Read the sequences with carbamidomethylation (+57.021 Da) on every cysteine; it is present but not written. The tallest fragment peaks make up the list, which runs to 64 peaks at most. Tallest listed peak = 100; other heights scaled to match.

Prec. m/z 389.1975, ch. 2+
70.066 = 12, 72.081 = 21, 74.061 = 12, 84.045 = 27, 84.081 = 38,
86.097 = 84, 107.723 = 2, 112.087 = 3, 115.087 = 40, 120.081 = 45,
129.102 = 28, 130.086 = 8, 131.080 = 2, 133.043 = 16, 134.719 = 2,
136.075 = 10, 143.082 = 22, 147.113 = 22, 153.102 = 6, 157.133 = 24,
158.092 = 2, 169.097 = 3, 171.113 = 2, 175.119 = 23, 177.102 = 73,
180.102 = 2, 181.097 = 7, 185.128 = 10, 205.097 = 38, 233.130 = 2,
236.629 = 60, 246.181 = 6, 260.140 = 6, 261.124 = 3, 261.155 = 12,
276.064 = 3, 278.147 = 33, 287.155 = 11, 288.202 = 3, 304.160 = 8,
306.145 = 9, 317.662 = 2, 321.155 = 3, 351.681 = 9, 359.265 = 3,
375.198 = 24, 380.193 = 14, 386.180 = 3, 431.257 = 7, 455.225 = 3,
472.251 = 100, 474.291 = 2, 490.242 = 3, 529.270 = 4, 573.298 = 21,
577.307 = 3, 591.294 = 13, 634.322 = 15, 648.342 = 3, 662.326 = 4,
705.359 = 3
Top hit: GFTPAER
Confidence: confident, 99%
Explained intensity: 54% | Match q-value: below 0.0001 | From protein: W2 domain-containing protein (100115368, A0A7M7LUF7) | Taxon: Nasonia vitripennis
Peak annotations: {"175.119": "y1 +R", "304.160": "y2 +E", "375.198": "y3 +A", "472.251": "y4 +P", "236.629": "y4++", "573.298": "y5 +T", "287.155": "y5++", "205.097": "b2 +GF", "306.145": "b3 +T", "158.092": "y1-NH3", "455.225": "y4-NH3", "351.681": "y6-H2O++", "177.102": "a2", "278.147": "a3", "380.193": "p-H2O++", "169.097": "int. PA", "70.066": "Imm-P", "74.061": "Imm-T", "84.045": "Imm-E-H2O", "112.087": "Imm-R-NH3", "120.081": "Imm-F"}

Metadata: The sample derives from Nasonia vitripennis. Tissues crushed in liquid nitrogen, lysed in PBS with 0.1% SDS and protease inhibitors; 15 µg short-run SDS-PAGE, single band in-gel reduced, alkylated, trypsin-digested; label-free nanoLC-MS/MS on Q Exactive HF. Protein digestion was performed with trypsin. Analysis was carried out on Q Exactive HF.